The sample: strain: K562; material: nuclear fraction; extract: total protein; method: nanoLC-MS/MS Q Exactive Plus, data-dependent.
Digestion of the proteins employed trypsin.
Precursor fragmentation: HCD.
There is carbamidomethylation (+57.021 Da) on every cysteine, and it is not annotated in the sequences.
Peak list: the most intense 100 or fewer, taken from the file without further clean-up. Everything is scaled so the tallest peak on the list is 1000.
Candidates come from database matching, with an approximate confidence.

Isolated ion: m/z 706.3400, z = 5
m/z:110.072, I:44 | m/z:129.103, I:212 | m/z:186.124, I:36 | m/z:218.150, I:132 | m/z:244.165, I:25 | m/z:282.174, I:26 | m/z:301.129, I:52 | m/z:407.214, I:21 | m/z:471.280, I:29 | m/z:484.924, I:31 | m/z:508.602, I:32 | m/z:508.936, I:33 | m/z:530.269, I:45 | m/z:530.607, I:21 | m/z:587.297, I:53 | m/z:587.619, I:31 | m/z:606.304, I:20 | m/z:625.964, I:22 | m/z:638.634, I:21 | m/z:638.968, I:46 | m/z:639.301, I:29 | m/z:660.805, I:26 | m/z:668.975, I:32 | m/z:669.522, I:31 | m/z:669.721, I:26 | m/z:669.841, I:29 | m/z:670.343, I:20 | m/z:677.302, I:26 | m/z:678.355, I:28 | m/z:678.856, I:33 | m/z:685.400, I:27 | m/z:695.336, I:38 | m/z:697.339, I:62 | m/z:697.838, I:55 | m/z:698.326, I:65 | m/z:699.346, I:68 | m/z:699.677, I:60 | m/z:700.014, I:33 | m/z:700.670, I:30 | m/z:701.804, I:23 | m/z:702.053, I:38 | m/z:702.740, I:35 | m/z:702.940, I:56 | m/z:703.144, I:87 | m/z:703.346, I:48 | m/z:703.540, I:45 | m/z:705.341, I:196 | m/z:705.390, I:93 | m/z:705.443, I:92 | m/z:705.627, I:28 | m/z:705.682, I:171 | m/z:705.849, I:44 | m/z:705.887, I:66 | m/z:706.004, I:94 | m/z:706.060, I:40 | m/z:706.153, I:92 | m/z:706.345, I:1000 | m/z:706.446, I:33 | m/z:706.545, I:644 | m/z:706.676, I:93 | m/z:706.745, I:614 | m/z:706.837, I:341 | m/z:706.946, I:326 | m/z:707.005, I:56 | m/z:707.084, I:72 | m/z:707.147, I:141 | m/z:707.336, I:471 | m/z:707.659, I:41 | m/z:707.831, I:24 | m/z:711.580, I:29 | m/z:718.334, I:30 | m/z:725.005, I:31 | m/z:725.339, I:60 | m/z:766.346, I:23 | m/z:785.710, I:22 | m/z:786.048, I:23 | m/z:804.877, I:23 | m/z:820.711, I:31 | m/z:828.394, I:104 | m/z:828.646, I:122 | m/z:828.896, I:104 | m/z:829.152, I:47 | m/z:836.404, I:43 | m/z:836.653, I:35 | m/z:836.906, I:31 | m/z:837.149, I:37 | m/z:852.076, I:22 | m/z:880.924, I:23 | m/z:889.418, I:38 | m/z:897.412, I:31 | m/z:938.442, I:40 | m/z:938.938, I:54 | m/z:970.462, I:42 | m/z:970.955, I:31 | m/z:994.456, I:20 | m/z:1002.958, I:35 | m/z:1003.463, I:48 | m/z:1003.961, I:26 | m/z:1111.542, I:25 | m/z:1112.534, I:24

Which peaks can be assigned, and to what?
y2+	218.150
y8+	718.334
y12++	587.297
y14++	695.336
y16+++	530.269
y18++	880.924
y18+++	587.619
y19++	938.442
y19+++	625.964
y20++	1002.958
y20+++	668.975
y22+++	725.005
b2+	186.124
b7+	685.400
b10++	471.280
b14++	678.355
b15+++	484.924
b16+++	508.602
b20++	970.462
b24+++	785.710
b25+++	828.394
b26+++	852.076
y1-H2O+	129.103
b14-NH3++	669.841
b23-H2O++	1111.542
precursor-H2O^5	702.740
precursor-NH3^5	702.940
precursor^5	706.345
b16+++ isotope	508.936
y16+++ isotope	530.607
b14-NH3++ isotope	670.343
b14++ isotope	678.856
precursor-NH3^5 isotope	703.144
precursor-NH3^5 2nd isotope	703.346
precursor-NH3^5 3rd isotope	703.540
precursor^5 isotope	706.545
precursor^5 2nd isotope	706.745
precursor^5 3rd isotope	706.946
y22+++ isotope	725.339
b24+++ isotope	786.048
y19++ isotope	938.938
y20++ isotope	1003.463
y20++ 2nd isotope	1003.961

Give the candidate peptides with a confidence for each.
GKKGKADAGKEGNNPAEN[+0.9840]GDAKTDQAQKAEGAGDAK
Match confidence: 90%

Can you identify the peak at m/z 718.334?
Ion y8+ is the peak at m/z 718.334: the last 8 residues (AEGAGDAK), charge 1+.

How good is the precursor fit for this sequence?
The m/z calculates to 706.3450, so the error is -7.0 ppm.